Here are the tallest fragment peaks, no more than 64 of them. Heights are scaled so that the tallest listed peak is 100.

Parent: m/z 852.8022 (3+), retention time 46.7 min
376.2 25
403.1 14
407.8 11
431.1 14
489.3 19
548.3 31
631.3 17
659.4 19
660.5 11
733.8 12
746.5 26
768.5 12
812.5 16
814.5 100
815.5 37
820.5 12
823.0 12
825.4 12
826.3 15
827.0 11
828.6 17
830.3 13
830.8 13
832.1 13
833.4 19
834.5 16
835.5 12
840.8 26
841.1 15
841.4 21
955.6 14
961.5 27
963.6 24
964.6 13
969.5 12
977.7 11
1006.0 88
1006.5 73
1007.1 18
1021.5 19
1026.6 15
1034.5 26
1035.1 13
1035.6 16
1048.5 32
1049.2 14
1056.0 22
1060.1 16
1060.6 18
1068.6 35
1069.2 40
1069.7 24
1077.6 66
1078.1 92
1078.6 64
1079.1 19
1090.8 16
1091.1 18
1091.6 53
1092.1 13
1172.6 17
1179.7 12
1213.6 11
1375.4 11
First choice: SDSLPMPLGGLGIAIISTSSGLLTQK
How sure: probable
Alternatives: none
Calculated monoisotopic mass: 2555.3880 Da; Precursor error: -1.3 ppm; Explained intensity: 24%; Bond coverage: 12 of 25; Protein match: Small ribosomal subunit protein uS8 (rpsH, B7GNC6); Protein positions: 91-116; Taxon: Bifidobacterium longum; Observed mass: 2555.385 Da
Fragment ions:
376.2 25 y3+
403.1 14 ?
407.8 11 ?
431.1 14 ?
489.3 19 y4+
548.3 31 ?
631.3 17 b6+
659.4 19 y6+
660.5 11 ?
733.8 12 ?
746.5 26 y7+
768.5 12 b16++
812.5 16 ?
814.5 100 ?
815.5 37 ?
820.5 12 ?
823.0 12 ?
825.4 12 ?
826.3 15 ?
827.0 11 ?
828.6 17 ?
830.3 13 y17++
830.8 13 ?
832.1 13 ?
833.4 19 y8+
834.5 16 ?
835.5 12 ?
840.8 26 ?
841.1 15 ?
841.4 21 b8+
955.6 14 b10+
961.5 27 ?
963.6 24 y20++
964.6 13 ?
969.5 12 ?
977.7 11 ?
1006.0 88 ?
1006.5 73 ?
1007.1 18 ?
1021.5 19 y10+
1026.6 15 ?
1034.5 26 b22++
1035.1 13 ?
1035.6 16 ?
1048.5 32 ?
1049.2 14 ?
1056.0 22 ?
1060.1 16 ?
1060.6 18 ?
1068.6 35 b11+
1069.2 40 ?
1069.7 24 ?
1077.6 66 y22++
1078.1 92 ?
1078.6 64 ?
1079.1 19 ?
1090.8 16 ?
1091.1 18 b23++
1091.6 53 ?
1092.1 13 ?
1172.6 17 ?
1179.7 12 ?
1213.6 11 ?
1375.4 11 ?

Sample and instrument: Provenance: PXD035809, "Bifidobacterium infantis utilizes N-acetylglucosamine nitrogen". The study's record names Bifidobacterium longum subsp. infantis and Bifidobacterium longum subsp. infantis ATCC 15697 = JCM 1222 = DSM 20088. The study tests whether Bifidobacterium longum subsp. infantis can use the nitrogen in N-acetylglucosamine (NAG), an amino sugar residue of human milk oligosaccharides, as a nitrogen source. The type strain was grown in modified MRS with complex nitrogen, L-cysteine only, or L-cysteine plus NAG, in triplicate. Some cultures carried 15N-labeled NAG or 15N-labeled L-cysteine so that incorporation into the proteome could be tracked and compared. Conditions of this sample: strain: ATCC 15697 (UMA 272); material: cells; medium: modified MRS with L-cysteine 0.03% only; time: mid-exponential phase. Cleaved with trypsin. Data acquired on Orbitrap Fusion. Fragment m/z values are accurate only to about 0.5.